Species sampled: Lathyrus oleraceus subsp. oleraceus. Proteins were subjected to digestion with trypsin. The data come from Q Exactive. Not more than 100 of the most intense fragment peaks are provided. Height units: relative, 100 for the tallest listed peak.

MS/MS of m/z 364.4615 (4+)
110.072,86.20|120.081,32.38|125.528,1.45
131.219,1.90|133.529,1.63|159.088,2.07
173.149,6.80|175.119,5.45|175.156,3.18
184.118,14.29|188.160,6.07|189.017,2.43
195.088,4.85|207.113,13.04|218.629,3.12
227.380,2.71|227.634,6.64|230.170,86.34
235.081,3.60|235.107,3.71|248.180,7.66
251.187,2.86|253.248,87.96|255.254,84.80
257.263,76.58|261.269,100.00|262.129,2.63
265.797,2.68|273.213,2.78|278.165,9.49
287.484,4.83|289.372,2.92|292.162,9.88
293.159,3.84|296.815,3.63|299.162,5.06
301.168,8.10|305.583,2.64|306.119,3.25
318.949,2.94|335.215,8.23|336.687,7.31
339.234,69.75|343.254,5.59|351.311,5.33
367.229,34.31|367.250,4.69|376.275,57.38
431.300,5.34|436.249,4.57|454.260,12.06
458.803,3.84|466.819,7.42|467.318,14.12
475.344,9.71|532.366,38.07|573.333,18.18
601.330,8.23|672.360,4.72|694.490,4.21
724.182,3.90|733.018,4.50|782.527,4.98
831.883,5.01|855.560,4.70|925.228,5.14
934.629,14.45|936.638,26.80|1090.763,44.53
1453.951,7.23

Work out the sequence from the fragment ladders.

With a charge of 4+, the precursor at m/z 364.4615 amounts to 1453.817 Da as a neutral molecule.

With water plus a proton (19.018) as the starting point, the y ladder from the C-terminus reads:
y1 376.275: +357.257 = K(+229.16)
y2 475.344: +99.069 = V
y3 532.366: +57.022 = G
Subtract the last y ion from the whole peptide (MH+): 922.46 = a stretch of undetermined residues

b ions: N-terminus first, starting mass one proton (1.007):
b1 367.229: +366.222 = H with the terminal +229.16
b2 454.260: +87.031 = S
b3 601.330: +147.070 = F
b4 672.360: +71.030 = A

Given the precursor mass, the b ion at 672.360 and the y ion at 532.366 break bonds that are 251.11 apart: a gap that may be H + N (this step gives no order)

Sequence with mass gaps: [TMT6plex]-HSFA[251.11]GVK[TMT6plex].

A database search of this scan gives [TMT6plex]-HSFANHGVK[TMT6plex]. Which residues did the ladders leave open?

NH accounts for the 251.11 gap (calc. 251.102).
Calculated mass 1453.820 Da; observed 1453.817 Da.

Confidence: high
Peaks accounted for: 110.07 Imm-H, 120.08 Imm-F, 184.12 b1^2+, 218.63 b2-H2O^2+, 227.63 b2^2+, 230.17 whole tag, 292.16 b3-H2O^2+, 301.17 b3^2+, 335.22 y4^2+, 336.69 b4^2+, 339.23 a1, 367.23 b1, 376.28 y1, 436.25 b2-H2O, 454.26 b2, 475.34 y2, 532.37 y3, 573.33 a3, 601.33 b3, 672.36 b4